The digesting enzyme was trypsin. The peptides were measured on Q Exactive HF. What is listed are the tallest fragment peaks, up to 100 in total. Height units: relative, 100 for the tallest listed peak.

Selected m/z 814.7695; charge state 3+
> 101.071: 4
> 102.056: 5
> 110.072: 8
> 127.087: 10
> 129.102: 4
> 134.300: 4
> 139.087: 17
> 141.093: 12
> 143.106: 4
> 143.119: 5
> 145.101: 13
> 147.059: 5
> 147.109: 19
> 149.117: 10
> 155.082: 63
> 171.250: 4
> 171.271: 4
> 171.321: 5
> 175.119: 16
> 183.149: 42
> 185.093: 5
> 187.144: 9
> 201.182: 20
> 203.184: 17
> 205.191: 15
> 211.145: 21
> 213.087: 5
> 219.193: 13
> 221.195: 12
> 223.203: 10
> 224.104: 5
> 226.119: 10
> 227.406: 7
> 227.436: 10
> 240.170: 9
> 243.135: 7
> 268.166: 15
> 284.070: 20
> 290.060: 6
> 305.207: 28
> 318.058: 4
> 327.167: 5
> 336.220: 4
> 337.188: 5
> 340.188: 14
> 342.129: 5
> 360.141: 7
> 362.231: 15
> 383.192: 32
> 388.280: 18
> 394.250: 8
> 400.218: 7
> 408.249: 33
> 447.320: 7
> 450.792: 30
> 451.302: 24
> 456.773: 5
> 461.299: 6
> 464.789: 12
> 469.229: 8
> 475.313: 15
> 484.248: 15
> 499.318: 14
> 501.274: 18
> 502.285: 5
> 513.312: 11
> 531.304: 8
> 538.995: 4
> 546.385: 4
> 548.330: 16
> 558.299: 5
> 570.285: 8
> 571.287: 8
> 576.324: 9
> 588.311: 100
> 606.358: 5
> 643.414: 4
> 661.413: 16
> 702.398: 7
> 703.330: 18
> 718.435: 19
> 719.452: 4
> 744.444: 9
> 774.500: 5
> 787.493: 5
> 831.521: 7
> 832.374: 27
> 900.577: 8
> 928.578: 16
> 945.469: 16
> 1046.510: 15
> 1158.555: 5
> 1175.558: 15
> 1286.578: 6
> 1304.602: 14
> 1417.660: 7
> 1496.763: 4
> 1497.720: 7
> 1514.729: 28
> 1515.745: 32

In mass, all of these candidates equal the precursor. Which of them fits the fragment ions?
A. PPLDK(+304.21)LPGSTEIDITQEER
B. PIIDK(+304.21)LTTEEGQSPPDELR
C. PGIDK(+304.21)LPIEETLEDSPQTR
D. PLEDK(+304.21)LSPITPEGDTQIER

Which one? C, PGIDK(+304.21)LPIEETLEDSPQTR.

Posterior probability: 99%
Peak labels:
- 175.119: y1
- 501.274: y4
- 588.311: y5
- 703.330: y6
- 832.374: y7
- 945.469: y8
- 1046.510: y9
- 1175.558: y10
- 1304.602: y11
- 1417.660: y12
- 1514.729: y13
- 155.082: b2
- 268.166: b3
- 383.192: b4
- 408.249: b5++
- 928.578: b6
- 464.789: b6++
- 513.312: b7++
- 484.248: y4-NH3
- 571.287: y5-NH3
- 1286.578: y11-H2O
- 1497.720: y13-NH3
- 127.087: a2
- 240.170: a3
- 900.577: a6
- 327.167: int. PQT
- 340.188: int. PIE
- 342.129: int. EET-H2O
- 360.141: int. EET
- 469.229: int. PIEE
- 661.413: int. IDK(+304.21)
- 718.435: int. GIDK(+304.21)
- 774.500: int. IDK(+304.21)L
- 101.071: Imm-Q
- 102.056: Imm-E
- 1515.745: y13 iso1